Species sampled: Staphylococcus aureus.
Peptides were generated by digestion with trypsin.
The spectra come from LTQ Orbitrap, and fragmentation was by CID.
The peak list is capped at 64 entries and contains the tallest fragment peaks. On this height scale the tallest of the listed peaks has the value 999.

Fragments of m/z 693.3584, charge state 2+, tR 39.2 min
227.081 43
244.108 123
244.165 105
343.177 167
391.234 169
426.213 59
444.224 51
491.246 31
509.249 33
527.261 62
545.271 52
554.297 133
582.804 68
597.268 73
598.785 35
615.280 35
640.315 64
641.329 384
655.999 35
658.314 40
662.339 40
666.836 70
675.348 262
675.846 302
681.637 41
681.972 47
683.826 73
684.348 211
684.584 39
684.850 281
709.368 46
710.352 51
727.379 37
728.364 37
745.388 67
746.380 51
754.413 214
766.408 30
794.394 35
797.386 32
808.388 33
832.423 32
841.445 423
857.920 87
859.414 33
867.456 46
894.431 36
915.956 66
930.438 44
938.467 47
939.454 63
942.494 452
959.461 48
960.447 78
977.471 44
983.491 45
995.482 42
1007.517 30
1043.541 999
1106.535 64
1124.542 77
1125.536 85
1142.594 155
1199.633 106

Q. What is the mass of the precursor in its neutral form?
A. 1384.702 Da; that is (m/z − 1.00728) times 2.

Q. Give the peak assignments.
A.
m/z 244.17: y2 +PK
m/z 391.23: y3 +F
m/z 554.30: y4 +Y
m/z 641.33: y5 +S
m/z 754.41: y6 +L
m/z 841.45: y7 +S
m/z 942.49: y8 +T
m/z 1043.54: y9 +T
m/z 1199.63: y11 +GV
m/z 244.11: b2 +WG
m/z 343.18: b3 +V
m/z 444.22: b4 +T
m/z 545.27: b5 +T
m/z 745.39: b7 +SL
m/z 832.42: b8 +S
m/z 995.48: b9 +Y
m/z 426.21: b4-H2O
m/z 527.26: b5-H2O
m/z 727.38: b7-H2O
m/z 977.47: b9-H2O
m/z 1124.54: b10-H2O
m/z 684.35: precursor-H2O++
m/z 684.85: precursor-NH3++
m/z 1125.54: b10-H2O M+1

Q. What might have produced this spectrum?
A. WGVTTSLSYFPK
Probability correct: 99%
Lower-ranked matches: nothing close

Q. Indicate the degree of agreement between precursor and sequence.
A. Calculated m/z 693.3586 implies an error of -0.3 ppm.